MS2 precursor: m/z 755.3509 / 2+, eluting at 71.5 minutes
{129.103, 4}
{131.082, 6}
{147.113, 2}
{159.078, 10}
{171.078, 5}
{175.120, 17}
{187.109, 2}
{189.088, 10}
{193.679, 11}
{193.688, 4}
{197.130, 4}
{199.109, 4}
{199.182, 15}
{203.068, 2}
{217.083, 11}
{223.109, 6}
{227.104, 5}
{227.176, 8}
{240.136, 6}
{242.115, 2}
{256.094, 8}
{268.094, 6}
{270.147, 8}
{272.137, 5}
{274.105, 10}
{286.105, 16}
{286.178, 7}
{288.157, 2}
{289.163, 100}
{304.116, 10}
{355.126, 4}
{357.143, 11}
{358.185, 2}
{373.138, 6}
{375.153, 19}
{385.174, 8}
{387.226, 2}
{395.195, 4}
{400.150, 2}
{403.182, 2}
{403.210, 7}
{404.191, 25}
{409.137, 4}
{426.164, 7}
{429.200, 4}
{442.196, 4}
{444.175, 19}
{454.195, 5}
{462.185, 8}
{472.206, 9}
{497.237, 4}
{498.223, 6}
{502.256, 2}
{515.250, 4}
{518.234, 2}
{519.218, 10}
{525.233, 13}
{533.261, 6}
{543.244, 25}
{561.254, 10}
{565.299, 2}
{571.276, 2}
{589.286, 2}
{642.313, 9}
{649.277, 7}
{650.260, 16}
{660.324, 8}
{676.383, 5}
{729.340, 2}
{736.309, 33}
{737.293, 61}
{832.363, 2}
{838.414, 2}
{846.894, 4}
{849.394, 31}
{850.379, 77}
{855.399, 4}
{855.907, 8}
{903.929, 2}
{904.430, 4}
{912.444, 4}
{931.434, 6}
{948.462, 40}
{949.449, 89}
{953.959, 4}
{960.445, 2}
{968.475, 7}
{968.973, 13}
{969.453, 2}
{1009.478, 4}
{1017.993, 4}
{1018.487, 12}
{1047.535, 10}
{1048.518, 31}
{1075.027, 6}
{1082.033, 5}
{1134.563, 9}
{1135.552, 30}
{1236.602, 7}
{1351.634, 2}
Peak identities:
175.120 y1 +R
289.163 y2 +N
404.191 y3 +N[Deamidated]
519.218 y4 +D
650.260 y5 +M
737.293 y6 +S
850.379 y7 +L
949.449 y8 +V
1048.518 y9 +V
1135.552 y10 +S
1236.602 y11 +T
1351.634 y12 +D
159.078 b2 +AS
274.105 b3 +D
375.153 b4 +T
462.185 b5 +S
561.254 b6 +V
660.324 b7 +V
272.137 y2-NH3
832.363 y7-H2O
931.434 y8-H2O
256.094 b3-H2O
357.143 b4-H2O
444.175 b5-H2O
543.244 b6-H2O
642.313 b7-H2O
131.082 a2
533.261 a6
171.078 int. TS-H2O
187.109 int. SV
189.088 int. TS
203.068 int. SD
217.083 int. DT
270.147 int. TSV-H2O
286.105 int. SDT-H2O
286.178 int. SVV
288.157 int. TSV
304.116 int. SDT
387.226 int. TSVV
403.182 int. DTSV
Likeliest peptide: ASDTSVVLSMDN[Deamidated]NR 0.99
Mods: deamidation on N12 | Precursor error: +6.3 ppm | Intensity explained: 64% | Backbone bonds with an ion: 12 of 13 | Order not fixed by the main ion series: A1-S2

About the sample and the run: Species sampled: Homo sapiens. Recorded for this sample: material: saliva; clinical group: healthy; fraction: 2. Fragmentation type: HCD.